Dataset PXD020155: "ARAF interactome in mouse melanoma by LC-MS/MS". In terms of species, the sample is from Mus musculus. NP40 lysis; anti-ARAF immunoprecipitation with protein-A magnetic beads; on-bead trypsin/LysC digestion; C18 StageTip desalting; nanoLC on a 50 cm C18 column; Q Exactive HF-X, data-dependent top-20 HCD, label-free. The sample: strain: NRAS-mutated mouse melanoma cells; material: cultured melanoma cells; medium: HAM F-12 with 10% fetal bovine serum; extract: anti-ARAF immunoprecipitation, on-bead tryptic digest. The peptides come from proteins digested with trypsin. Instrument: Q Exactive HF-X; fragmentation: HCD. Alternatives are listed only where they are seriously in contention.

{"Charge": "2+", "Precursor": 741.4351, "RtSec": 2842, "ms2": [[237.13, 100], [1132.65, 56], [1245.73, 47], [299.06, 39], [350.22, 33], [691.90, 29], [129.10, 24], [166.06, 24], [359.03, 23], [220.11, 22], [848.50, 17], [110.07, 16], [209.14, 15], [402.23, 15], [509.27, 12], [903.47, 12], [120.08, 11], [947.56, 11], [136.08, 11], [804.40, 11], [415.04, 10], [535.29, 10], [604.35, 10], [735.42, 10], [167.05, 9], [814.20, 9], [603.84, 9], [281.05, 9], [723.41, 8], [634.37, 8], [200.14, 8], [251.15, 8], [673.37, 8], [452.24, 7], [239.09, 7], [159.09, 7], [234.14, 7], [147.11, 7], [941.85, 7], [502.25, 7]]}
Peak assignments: 147.11 y1+ +K, 735.42 y6+, 848.50 y7+ +I, 947.56 y8+ +V, 1132.65 y10+ +GQ, 1245.73 y11+ +I, 691.90 y12++ +H, 237.13 b2+ +VH, 350.22 b3+ +I, 535.29 b5+ +GQ, 634.37 b6+ +V, 129.10 y1-H2O+, 209.14 a2+, 251.15 internal-HI, 110.07 imm H
Possible identities:
1. VHIGQVIMSIRTK, 0.99
PTMs: none
Chemical formula: C65H116N20O17S
Monoisotopic mass: 1480.8548 Da
Backbone bonds with an ion: 7 of 12
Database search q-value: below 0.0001
Neutral mass: 1480.856 Da